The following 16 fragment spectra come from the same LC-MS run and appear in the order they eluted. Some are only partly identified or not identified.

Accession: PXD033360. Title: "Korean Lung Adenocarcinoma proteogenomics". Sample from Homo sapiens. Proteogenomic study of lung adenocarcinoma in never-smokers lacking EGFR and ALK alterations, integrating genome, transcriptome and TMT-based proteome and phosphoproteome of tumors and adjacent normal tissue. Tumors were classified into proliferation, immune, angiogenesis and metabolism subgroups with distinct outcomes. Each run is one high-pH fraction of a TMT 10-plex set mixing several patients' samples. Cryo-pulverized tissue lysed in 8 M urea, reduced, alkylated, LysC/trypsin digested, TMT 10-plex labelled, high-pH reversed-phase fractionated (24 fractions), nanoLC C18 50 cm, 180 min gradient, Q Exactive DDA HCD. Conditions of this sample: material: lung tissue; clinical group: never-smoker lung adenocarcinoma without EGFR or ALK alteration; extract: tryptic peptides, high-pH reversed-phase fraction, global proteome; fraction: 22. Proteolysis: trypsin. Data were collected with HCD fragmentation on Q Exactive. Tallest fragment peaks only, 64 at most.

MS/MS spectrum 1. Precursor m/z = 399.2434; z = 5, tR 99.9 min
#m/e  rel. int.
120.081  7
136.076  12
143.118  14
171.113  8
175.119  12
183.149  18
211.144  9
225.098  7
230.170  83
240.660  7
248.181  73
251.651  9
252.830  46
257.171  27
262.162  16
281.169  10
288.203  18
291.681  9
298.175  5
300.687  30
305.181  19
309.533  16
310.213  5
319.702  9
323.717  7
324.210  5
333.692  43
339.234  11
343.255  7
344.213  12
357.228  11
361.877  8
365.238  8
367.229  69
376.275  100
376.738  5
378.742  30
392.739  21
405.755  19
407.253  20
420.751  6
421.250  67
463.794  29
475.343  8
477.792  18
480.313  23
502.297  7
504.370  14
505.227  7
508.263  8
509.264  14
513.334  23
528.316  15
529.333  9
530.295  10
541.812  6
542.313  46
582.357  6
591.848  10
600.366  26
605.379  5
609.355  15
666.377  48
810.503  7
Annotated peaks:
376.275	y1
230.170	intact tag
367.229	b1
480.313	b2
305.181	b3^2+
609.355	b3
339.234	a1
240.660	b2^2+
120.081	imm F
Hits:
#1 [TMT6plex]-HLEFM[Oxidation]NQLK[TMT6plex]K[TMT6plex] as its M+1 isotope | highly likely
Mods: a TMT 6/10/11-plex tag on the N-terminus, oxidation on M5, a TMT 6/10/11-plex tag on K9 and a TMT 6/10/11-plex tag on K10; Calculated mass: 1990.1642 Da; Cleavages seen: 4 of 9; Neutral mass: 1991.181 Da (M+1 peak); Order not fixed by the main ion series: F4-K9

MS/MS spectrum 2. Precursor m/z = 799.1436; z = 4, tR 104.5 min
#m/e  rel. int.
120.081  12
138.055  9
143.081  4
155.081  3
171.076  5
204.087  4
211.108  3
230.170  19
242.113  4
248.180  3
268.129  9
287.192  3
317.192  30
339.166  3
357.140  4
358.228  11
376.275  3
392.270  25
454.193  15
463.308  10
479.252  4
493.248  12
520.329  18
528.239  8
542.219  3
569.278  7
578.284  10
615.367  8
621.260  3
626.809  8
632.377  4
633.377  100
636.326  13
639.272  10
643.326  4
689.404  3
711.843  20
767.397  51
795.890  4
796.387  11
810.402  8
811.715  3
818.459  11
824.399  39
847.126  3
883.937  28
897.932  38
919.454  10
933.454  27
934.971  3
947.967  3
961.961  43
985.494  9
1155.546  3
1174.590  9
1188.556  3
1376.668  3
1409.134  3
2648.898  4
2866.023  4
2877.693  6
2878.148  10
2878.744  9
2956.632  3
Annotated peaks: -
Hits: not identified
Neutral mass: 3192.545 Da

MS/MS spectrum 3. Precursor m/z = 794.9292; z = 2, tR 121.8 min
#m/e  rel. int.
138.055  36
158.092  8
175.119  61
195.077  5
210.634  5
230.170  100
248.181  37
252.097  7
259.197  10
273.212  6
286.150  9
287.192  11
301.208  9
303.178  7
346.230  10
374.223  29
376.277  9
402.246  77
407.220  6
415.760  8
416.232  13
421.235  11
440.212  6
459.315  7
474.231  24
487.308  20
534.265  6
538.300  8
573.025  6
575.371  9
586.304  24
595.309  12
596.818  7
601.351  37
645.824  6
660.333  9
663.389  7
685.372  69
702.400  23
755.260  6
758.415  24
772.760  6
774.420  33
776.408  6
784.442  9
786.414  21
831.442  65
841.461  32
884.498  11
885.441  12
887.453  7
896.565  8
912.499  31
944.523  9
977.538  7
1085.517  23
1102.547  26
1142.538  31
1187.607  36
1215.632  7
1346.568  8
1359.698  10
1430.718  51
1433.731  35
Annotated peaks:
230.170	intact tag
402.246	y3
685.372	b5-17
831.442	b6
175.119	y1
601.351	b4
1187.607	b9
374.223	b2
1102.547	y9
758.415	y6
1085.517	y9-17
702.400	b5
786.414	prec-17^2+
487.308	b3
287.192	b1
346.230	a2
259.197	a1
944.523	b7
286.150	y2-17
158.092	y1-17
459.315	a3
1215.632	y10
887.453	y7
303.178	y2
Hits:
#1 [TMT6plex]-GSINTELQDVQR | almost certain
Mods: a TMT 6/10/11-plex tag on the N-terminus; Calculated mass: 1587.8419 Da; Cleavages seen: 10 of 11; Neutral mass: 1587.844 Da; Order not fixed by the main ion series: Q8-D9

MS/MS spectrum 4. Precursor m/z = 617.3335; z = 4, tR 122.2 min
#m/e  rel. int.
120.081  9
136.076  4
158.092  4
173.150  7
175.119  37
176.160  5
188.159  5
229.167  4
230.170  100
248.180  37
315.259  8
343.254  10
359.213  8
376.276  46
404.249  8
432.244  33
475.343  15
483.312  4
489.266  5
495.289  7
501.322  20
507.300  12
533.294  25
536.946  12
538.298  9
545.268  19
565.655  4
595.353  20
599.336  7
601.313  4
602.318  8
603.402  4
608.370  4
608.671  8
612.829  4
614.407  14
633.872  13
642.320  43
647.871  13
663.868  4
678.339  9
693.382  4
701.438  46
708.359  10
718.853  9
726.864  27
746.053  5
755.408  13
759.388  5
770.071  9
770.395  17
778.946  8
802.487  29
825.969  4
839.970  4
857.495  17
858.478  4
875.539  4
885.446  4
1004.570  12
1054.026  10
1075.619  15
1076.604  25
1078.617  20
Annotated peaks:
230.170	intact tag
642.320	y6
175.119	y1
726.864	y13^2+
501.322	b3
595.353	b9-18^2+
545.268	y5
857.495	b6
614.407	b4
647.871	b10^2+
507.300	b7^2+
536.946	y14^3+
343.254	b1
708.359	y19^3+
678.339	y12^2+
120.081	imm F
315.259	a1
608.671	b14^3+
612.829	prec-17^4+
565.655	b13^3+
483.312	b3-18
158.092	y1-17
Hits:
#1 [TMT6plex]-IGTLQDRPPSPFREPPGSER as its M+1 isotope | almost certain
Mods: a TMT 6/10/11-plex tag on the N-terminus; Calculated mass: 2464.3026 Da; Cleavages seen: 11 of 19; Neutral mass: 2465.305 Da (M+1 peak); Order not fixed by the main ion series: G2-T3, Q5-D6, P9-S10, P11-R13, P16-E19

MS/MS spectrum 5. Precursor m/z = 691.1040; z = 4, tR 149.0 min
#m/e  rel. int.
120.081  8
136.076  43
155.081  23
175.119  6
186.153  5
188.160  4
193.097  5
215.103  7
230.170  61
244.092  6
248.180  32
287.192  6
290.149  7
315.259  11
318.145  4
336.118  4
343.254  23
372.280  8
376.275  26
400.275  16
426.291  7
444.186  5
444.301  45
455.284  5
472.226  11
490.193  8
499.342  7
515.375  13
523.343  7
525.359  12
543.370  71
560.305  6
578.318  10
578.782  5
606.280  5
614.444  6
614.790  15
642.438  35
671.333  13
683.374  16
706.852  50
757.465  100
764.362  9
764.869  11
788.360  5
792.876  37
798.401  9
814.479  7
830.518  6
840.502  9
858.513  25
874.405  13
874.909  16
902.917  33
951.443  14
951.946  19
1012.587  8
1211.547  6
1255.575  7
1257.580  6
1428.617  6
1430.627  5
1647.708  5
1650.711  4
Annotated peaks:
757.465	b5
543.370	b3
230.170	intact tag
706.852	y9^2+
444.301	b2
136.076	imm Y
792.876	y11^2+
642.438	b4
902.917	y13^2+
376.275	y1
858.513	b6
155.081	int. PG
343.254	b1
951.946	y14^2+ iso1
874.909	y12^2+ iso1
683.374	y3
614.790	y7^2+
951.443	y14^2+
515.375	a3
874.405	y12^2+
671.333	y8^2+
525.359	b3-18
764.869	y10^2+ iso1
315.259	a1
840.502	b6-18
764.362	y10^2+
798.401	y4
1012.587	b8
120.081	imm F
490.193	int. PGYGD
426.291	b2-18
523.343	y2
215.103	int. VD
830.518	a6
244.092	int. GDA
1211.547	y7-17
614.444	a4
606.280	y7-17^2+
318.145	int. PGY
336.118	int. YGD
Hits:
#1 [TMT6plex]-LTVVDTPGYGDAINC[Carbamidomethyl]RDC[Carbamidomethyl]FK[TMT6plex] as its M+2 isotope | almost certain
Mods: a TMT 6/10/11-plex tag on the N-terminus, carbamidomethylation on C15, carbamidomethylation on C18 and a TMT 6/10/11-plex tag on K20; Calculated mass: 2758.3824 Da; Cleavages seen: 17 of 19; Neutral mass: 2760.387 Da (M+2 peak); Order not fixed by the main ion series: N14-R16

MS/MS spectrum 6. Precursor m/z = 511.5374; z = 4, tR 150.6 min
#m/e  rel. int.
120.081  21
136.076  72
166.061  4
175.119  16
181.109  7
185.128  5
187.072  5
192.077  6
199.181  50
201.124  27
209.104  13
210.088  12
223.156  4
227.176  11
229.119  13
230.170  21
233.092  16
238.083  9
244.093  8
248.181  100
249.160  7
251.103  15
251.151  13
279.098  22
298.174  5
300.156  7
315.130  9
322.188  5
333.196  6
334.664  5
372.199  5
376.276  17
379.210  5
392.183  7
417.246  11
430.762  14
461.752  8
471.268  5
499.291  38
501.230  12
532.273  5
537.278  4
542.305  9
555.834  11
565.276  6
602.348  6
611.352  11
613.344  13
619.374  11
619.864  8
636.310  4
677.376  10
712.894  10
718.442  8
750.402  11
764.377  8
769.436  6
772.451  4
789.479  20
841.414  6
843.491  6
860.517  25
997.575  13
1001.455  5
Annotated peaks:
499.291	b5^2+
860.517	b4
230.170	intact tag
789.479	b3
376.276	y1
430.762	b4^2+
997.575	b5
333.196	b5^3+
843.491	b4-17
772.451	b3-17
Hits:
#1 [TMT6plex]-DK[TMT6plex]SAHSEN[Deamidated]PLEK[TMT6plex] | highly likely
Mods: a TMT 6/10/11-plex tag on the N-terminus, a TMT 6/10/11-plex tag on K2, deamidation on N8 and a TMT 6/10/11-plex tag on K12; Calculated mass: 2042.1253 Da; Cleavages seen: 4 of 11; Neutral mass: 2042.120 Da; Order not fixed by the main ion series: D1-S3, S6-E11

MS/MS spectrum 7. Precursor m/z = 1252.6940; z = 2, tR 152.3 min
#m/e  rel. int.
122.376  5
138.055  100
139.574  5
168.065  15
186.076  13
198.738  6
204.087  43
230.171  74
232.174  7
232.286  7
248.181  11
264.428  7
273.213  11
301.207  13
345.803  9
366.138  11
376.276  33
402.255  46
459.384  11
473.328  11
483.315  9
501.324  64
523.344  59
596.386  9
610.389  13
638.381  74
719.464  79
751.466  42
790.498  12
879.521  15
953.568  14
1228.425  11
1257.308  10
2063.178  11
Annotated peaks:
719.464	y4
230.171	intact tag
638.381	b4
501.324	b3
523.344	y2
402.255	b2
751.466	b5
376.276	y1
879.521	b6
953.568	y6
610.389	a4
301.207	b1
790.498	y5
273.213	a1
473.328	a3
483.315	b3-18
Hits:
#1 [TMT6plex]-ATVHIQVNDVNEYAPVFK[TMT6plex] as its M+2 isotope | almost certain
Mods: a TMT 6/10/11-plex tag on the N-terminus and a TMT 6/10/11-plex tag on K18; Calculated mass: 2501.3684 Da; Cleavages seen: 11 of 17; Neutral mass: 2503.373 Da (M+2 peak); Order not fixed by the main ion series: V7-E12, P15-V16

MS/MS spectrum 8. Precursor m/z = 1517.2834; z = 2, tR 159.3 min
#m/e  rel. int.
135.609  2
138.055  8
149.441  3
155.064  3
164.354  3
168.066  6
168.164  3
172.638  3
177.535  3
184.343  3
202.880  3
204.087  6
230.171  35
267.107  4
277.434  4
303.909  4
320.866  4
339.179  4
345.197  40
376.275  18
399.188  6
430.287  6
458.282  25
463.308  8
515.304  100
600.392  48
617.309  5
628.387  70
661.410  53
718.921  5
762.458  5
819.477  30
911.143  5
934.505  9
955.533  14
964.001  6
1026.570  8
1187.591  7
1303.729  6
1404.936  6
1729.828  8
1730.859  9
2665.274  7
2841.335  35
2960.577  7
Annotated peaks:
515.304	b3
628.387	b4
661.410	y4
600.392	a4
345.197	b1
230.171	intact tag
819.477	y6
458.282	b2
376.275	y1
955.533	b7
934.505	y7
1729.828	y14
1026.570	b8
463.308	y2
430.287	a2
399.188	int. PTEA
762.458	y5
Hits:
#1 [TMT6plex]-DLGLPTEAYISVEEVHDDGTPTSK[TMT6plex] as its M+2 isotope | almost certain
Mods: a TMT 6/10/11-plex tag on the N-terminus and a TMT 6/10/11-plex tag on K24; Calculated mass: 3030.5439 Da; Cleavages seen: 13 of 23; Neutral mass: 3032.552 Da (M+2 peak); Order not fixed by the main ion series: P5-E7, Y9-I10, S11-D17, P21-T22

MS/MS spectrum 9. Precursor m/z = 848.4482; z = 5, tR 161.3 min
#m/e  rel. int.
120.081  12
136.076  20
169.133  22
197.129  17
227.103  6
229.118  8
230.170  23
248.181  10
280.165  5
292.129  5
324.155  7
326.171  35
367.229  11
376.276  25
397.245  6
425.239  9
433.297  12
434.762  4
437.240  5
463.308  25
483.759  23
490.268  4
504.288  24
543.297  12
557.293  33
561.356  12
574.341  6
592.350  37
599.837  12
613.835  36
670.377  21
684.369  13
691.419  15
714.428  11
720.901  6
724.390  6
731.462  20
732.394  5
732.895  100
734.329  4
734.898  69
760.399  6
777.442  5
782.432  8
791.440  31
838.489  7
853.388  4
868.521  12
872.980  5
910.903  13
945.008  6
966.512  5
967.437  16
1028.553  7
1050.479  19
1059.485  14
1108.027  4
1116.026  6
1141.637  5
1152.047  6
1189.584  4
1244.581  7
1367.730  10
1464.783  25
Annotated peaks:
732.895	y11^2+
734.898	b10^2+
613.835	b8^2+
326.171	int. EPV
557.293	b7^2+
791.440	b11^2+
1464.783	y11
376.276	y1
504.288	b2
230.170	intact tag
483.759	b6^2+
169.133	int. PV-28
670.377	b9^2+
731.462	y5
136.076	imm Y
197.129	int. PV
684.369	y10^2+
868.521	y6
561.356	y3
120.081	imm F
433.297	y2
714.428	b4
367.229	b1
1367.730	y10
425.239	int. PVEV
782.432	y12^2+
229.118	int. VE
324.155	int. PPE
1028.553	y7
227.103	int. EP
945.008	y15^2+
966.512	b6
292.129	int. YQ
1141.637	y8
872.980	b12^2+
437.240	int. PPEL
490.268	b10^3+
434.762	y6^2+
734.329	int. PPELC[Carbamidomethyl]H
Hits:
#1 [TMT6plex]-HHPLHDFILELYQTGSTEPVEVPPELC[Carbamidomethyl]HGIQGK[TMT6plex] as its M+2 isotope | almost certain
Mods: a TMT 6/10/11-plex tag on the N-terminus, carbamidomethylation on C27 and a TMT 6/10/11-plex tag on K33; Calculated mass: 4235.1879 Da; Cleavages seen: 21 of 32; Neutral mass: 4237.205 Da (M+2 peak); Order not fixed by the main ion series: P3-L4, H5-D6, Q13-E18, P19-E21, P24-E25, G29-I30

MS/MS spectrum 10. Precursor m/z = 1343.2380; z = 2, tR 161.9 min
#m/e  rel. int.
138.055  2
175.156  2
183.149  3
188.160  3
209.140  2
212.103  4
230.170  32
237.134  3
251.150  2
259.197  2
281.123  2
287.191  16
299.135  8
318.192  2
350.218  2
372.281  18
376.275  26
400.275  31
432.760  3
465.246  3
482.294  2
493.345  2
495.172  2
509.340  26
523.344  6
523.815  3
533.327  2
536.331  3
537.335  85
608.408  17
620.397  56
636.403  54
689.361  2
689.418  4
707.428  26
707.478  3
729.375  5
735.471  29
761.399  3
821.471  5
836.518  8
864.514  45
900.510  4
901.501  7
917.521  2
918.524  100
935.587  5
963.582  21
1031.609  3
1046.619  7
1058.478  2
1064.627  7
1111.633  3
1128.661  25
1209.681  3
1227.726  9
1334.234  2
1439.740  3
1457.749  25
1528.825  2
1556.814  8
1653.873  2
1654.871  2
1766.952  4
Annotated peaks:
918.524	y6
537.335	b3
620.397	y3
636.403	b4
864.514	b6
230.170	intact tag
400.275	b2
735.471	b5
707.428	y4
376.275	y1
509.340	a3
1457.749	b11
1128.661	y8
963.582	b7
372.281	a2
608.408	a4
287.191	b1
1227.726	y9
1556.814	b12
836.518	a6
299.135	int. PNS
1046.619	b8-18
901.501	y6-17
1064.627	b8
523.344	y2
821.471	y5
935.587	a7
729.375	b11^2+
900.510	y6-18
689.418	y4-18
212.103	int. PN
1766.952	b14
1031.609	y7
1439.740	b11-18
1209.681	b9-18
237.134	int. HV
707.478	a5
1111.633	y8-17
465.246	int. HVVE
1654.871	b13 iso1
495.172	int. TYDD
1528.825	a12
209.140	int. HV-28
350.218	int. LHV
1653.873	b13
259.197	a1
251.150	int. LH
281.123	int. PNS-18
1334.234	prec-17^2+
Hits:
#1 [TMT6plex]-GLHVVEVTYDDVPIPNSPFK[TMT6plex] as its M+1 isotope | almost certain
Mods: a TMT 6/10/11-plex tag on the N-terminus and a TMT 6/10/11-plex tag on K20; Calculated mass: 2683.4627 Da; Cleavages seen: 17 of 19; Neutral mass: 2684.461 Da (M+1 peak); Order not fixed by the main ion series: Y9-D11

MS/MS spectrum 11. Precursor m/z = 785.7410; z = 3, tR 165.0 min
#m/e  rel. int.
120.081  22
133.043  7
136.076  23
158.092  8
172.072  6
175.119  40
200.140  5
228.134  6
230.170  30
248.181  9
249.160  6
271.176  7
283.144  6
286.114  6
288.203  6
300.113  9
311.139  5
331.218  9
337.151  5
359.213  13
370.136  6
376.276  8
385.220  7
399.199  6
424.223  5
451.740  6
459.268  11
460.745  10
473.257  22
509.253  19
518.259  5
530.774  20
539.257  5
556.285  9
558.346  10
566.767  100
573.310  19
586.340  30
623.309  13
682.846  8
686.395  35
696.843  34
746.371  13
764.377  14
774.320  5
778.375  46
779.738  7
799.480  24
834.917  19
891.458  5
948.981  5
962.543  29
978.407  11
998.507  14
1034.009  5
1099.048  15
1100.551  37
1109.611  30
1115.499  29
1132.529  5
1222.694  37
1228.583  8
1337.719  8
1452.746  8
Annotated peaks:
566.767	b8^2+
778.375	b11^2+
175.119	y1
1222.694	y10
686.395	y6
696.843	b10^2+
1109.611	y9
230.170	intact tag
586.340	b4
1115.499	b8-17
962.543	y8
799.480	y7
136.076	imm Y
120.081	imm F
473.257	b3
834.917	b12^2+
573.310	y5
509.253	b7^2+
998.507	y17^2+
359.213	b1
623.309	b9^2+
746.371	b5
459.268	y4
558.346	a4
331.218	a1
556.285	y5-17
158.092	y1-17
1452.746	y12
1337.719	y11
1228.583	b9-17
271.176	y2-17
779.738	prec-17^3+
133.043	imm C(cam)
385.220	y3-17
228.134	int. LN
451.740	b6^2+
172.072	int. NG
288.203	y2
283.144	int. FY-28
399.199	int. LNGN
286.114	int. NGN
424.223	int. IFY
891.458	b13^2+
1132.529	b8
311.139	int. FY
1034.009	b16^2+
200.140	int. LN-28
Hits:
#1 [TMT6plex]-EGGLC[Carbamidomethyl]RDDIFYILNGNIR as its M+1 isotope | almost certain
Mods: a TMT 6/10/11-plex tag on the N-terminus and carbamidomethylation on C5; Calculated mass: 2353.2052 Da; Cleavages seen: 15 of 17; Neutral mass: 2354.201 Da (M+1 peak); Order not fixed by the main ion series: G15-N16

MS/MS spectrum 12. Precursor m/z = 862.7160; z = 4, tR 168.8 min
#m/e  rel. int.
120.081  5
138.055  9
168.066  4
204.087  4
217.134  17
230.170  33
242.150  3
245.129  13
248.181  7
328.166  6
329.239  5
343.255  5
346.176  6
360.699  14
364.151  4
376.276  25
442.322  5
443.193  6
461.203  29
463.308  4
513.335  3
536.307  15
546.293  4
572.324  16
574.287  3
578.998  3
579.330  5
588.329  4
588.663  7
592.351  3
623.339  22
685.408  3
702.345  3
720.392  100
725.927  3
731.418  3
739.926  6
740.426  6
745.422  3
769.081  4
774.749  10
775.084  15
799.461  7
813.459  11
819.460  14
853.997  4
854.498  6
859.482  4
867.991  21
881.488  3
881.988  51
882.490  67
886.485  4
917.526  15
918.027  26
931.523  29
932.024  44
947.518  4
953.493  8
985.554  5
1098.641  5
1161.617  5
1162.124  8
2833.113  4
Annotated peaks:
720.392	y4
230.170	intact tag
461.203	int. PFTD
376.276	y1
623.339	y3
572.324	b3
536.307	y2
819.460	y5
360.699	y4^2+
328.166	int. PTF-18
346.176	int. PTF
120.081	imm F
343.255	b1
1098.641	b8
985.554	b7
364.151	int. FTD
947.518	y6
886.485	b6
702.345	int. PFTDLQ
685.408	b4
574.287	int. PFTDL
Hits:
#1 [TMT6plex]-LNDLNSVLVM[Oxidation]PTFHVPFTDLQVPSC[Carbamidomethyl]K[TMT6plex] as its M+2 isotope | more likely than not
#2 [TMT6plex]-LNDLNSVLVMP[Oxidation]TFHVPFTDLQVPSC[Carbamidomethyl]K[TMT6plex] as its M+2 isotope | less likely
#3 [TMT6plex]-LNDLNSVLVMPTFHVP[Oxidation]FTDLQVPSC[Carbamidomethyl]K[TMT6plex] as its M+2 isotope | less likely
Neutral mass: 3446.835 Da (M+2 peak)

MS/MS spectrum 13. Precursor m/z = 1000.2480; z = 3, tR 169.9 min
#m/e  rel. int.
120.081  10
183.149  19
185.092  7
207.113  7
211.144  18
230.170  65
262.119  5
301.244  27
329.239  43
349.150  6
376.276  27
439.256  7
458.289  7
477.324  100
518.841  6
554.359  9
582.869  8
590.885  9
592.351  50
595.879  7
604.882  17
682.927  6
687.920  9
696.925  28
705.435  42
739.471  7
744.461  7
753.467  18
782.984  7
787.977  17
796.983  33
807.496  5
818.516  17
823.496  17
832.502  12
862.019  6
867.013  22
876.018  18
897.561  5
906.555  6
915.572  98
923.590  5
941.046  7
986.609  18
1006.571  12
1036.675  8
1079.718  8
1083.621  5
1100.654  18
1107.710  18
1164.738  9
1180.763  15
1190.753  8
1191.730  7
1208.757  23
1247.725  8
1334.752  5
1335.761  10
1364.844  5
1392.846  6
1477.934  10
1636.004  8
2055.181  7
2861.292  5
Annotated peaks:
477.324	y2
915.572	y6
230.170	intact tag
592.351	y3
329.239	b1
705.435	y4
796.983	b13^2+
696.925	b11^2+
376.276	y1
301.244	a1
1208.757	b9
867.013	b15-18^2+
183.149	int. PL-28
753.467	b12^2+
211.144	int. PL
986.609	y7
1107.710	b8
1100.654	y8
876.018	b15^2+
818.516	y5
787.977	b13-18^2+
823.496	b14-18^2+
604.882	b9^2+
1180.763	a9
1006.571	b17^2+
832.502	b14^2+
1335.761	y10 iso1
120.081	imm F
687.920	b11-18^2+
554.359	b8^2+
1036.675	b7
1247.725	y9
1190.753	b9-18
1079.718	a8
595.879	b9-18^2+
744.461	b12-18^2+
439.256	int. PLLD
1191.730	b9-17
458.289	y6^2+
185.092	int. PS
941.046	b16-17^2+
1392.846	b11
349.150	int. SFN
518.841	b7^2+
906.555	b6-17
1364.844	a11
262.119	int. FN
807.496	b5-17
1334.752	y10
897.561	y6-18
923.590	b6
1083.621	y8-17
Hits:
#1 [TMT6plex]-VPLREVLATPSLSASFNAPLLDTK[TMT6plex] as its M+1 isotope | almost certain
Mods: a TMT 6/10/11-plex tag on the N-terminus and a TMT 6/10/11-plex tag on K24; Calculated mass: 2996.7316 Da; Cleavages seen: 18 of 23; Neutral mass: 2997.722 Da (M+1 peak); Order not fixed by the main ion series: P2-V6, P10-S11

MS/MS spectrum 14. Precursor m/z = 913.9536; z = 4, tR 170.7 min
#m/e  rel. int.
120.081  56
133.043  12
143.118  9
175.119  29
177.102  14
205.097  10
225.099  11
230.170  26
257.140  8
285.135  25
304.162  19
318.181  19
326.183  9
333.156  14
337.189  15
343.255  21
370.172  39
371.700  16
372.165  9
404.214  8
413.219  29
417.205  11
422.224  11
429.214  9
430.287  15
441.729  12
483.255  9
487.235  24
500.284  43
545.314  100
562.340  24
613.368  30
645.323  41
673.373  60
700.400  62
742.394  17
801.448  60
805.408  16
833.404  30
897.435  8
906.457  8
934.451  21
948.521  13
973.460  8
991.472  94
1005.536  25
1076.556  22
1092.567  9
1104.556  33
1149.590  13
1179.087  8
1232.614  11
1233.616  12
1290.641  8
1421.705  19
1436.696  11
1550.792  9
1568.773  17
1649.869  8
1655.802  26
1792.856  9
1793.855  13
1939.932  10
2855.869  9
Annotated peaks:
545.314	b3
991.472	b7
700.400	y6-64
673.373	b4
801.448	y7-64
120.081	imm F
500.284	y4-64
1104.556	b8
613.368	y5-64
833.404	b5
175.119	y1
1655.802	y17-64
230.170	intact tag
1005.536	y9-64
1076.556	a8
934.451	b6
343.255	b1
304.162	y2
318.181	int. GFL
1421.705	y15-64
1568.773	y16-64
805.408	a5
430.287	b2
333.156	int. QGF
948.521	y8-64
1793.855	y18-64 iso1
1149.590	y11-64
1233.616	b9 iso1
133.043	imm C(cam)
1232.614	b9
1436.696	b11
1939.932	y19-64
372.165	int. FHS
1792.856	y18-64
1092.567	y10-64
973.460	b7-18
906.457	a6
Hits:
#1 [TMT6plex]-LSDQC[Carbamidomethyl]TGLQGFLVFHSFGGGTGSGFTSLLM[Oxidation]ER as its M+1 isotope | highly likely
Mods: a TMT 6/10/11-plex tag on the N-terminus, carbamidomethylation on C5 and oxidation on M30; Calculated mass: 3650.7700 Da; Cleavages seen: 12 of 31; Neutral mass: 3651.785 Da (M+1 peak); Order not fixed by the main ion series: G10-F11, L12-M30

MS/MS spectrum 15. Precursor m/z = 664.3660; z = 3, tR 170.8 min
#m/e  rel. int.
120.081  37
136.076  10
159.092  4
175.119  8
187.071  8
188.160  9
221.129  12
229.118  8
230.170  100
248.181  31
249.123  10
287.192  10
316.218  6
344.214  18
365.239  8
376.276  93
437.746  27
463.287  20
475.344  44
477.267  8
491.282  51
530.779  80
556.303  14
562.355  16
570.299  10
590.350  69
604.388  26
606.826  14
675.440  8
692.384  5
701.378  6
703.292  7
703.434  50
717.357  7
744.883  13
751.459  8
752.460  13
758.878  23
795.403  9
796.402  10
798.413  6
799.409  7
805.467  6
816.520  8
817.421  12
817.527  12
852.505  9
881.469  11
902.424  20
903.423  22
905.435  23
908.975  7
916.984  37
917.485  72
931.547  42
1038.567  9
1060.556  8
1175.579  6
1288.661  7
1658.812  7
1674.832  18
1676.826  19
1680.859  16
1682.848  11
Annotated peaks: -
Hits: unidentified
Neutral mass: 1990.076 Da

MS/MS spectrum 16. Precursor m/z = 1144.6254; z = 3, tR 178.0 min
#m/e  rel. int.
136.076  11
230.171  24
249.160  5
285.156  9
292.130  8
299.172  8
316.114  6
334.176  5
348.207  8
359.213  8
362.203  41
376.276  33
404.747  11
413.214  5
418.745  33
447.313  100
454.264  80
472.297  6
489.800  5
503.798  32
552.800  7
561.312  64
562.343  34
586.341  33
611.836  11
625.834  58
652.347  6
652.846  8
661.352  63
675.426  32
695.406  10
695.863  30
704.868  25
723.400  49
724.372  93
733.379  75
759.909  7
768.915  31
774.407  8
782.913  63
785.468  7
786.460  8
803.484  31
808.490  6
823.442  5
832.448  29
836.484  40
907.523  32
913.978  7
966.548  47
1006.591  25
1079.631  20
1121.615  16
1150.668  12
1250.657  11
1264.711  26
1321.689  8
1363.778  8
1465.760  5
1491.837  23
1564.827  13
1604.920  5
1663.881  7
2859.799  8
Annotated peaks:
447.313	y2
724.372	b12-18^2+
454.264	b6^2+
733.379	b12^2+
561.312	b8^2+
661.352	b10^2+
782.913	b13^2+
625.834	b9^2+
723.400	b4
966.548	y6
362.203	b4^2+
836.484	b5
562.343	y3
586.341	b3
376.276	y1
418.745	b5^2+
503.798	b7^2+
907.523	b6
675.426	y4
803.484	y5
695.863	b11-18^2+
832.448	b14^2+
1264.711	y9
704.868	b11^2+
1006.591	b7
230.171	intact tag
1491.837	y12
1079.631	y7
1121.615	b8
1564.827	b13
1150.668	y8
136.076	imm Y
1250.657	b9
695.406	a4
285.156	int. AVN
774.407	b13-17^2+
1321.689	b10
786.460	y5-17
1363.778	y10
299.172	int. NAL
359.213	b1
292.130	int. YQ
652.846	b10-18^2+ iso1
913.978	b15^2+
785.468	y5-18
552.800	b8-17^2+
1663.881	b14
652.347	b10-18^2+
808.490	a5
472.297	b2
316.114	int. DEA
1604.920	y13
334.176	int. YLG
823.442	b14-18^2+
1465.760	b12
Hits:
#1 [TMT6plex]-ELNHLAVDEASGVVYLGAVNALYQLDAK[TMT6plex] as its M+1 isotope | almost certain
Mods: a TMT 6/10/11-plex tag on the N-terminus and a TMT 6/10/11-plex tag on K28; Calculated mass: 3429.8550 Da; Cleavages seen: 26 of 27; Neutral mass: 3430.854 Da (M+1 peak); Order not fixed by the main ion series: G17-A18